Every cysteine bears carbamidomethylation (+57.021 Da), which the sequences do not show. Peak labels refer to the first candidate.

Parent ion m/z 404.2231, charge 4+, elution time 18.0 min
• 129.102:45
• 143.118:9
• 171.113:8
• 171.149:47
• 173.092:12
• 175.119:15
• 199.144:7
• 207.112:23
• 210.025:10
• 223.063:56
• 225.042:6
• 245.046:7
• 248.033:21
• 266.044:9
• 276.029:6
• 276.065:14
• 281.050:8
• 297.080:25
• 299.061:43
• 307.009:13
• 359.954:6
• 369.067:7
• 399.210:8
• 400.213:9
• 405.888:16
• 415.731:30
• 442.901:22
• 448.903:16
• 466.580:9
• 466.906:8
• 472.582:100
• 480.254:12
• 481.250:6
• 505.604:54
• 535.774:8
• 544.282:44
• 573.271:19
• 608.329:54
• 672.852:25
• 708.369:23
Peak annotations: 175.119 [y1+ +R] | 415.731 [y6++] | 480.254 [y7++ +E] | 544.282 [y8++ +Q] | 608.329 [y9++ +K] | 405.888 [y9+++] | 672.852 [y10++ +E] | 448.903 [y10+++] | 708.369 [y11++ +A] | 472.582 [y11+++] | 505.604 [y12+++ +V] | 199.144 [b2+ +VV] | 535.774 [y8-NH3++] | 171.149 [a2+] | 143.118 [int. VA-CO] | 171.113 [int. VA] | 399.210 [int. RNQ]
Call: VVAEKQEKRNQER
Conf.: confident, 99%
Modifications: none
Share of listed intensity explained: 55%
Cleavages seen: 8 of 12
Observed mass: 1612.863 Da
Order taken from the database: K8-E12

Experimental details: Organisms in this study: Homo sapiens and Mus musculus. Digestion protease: trypsin. Instrument for these spectra: Q Exactive.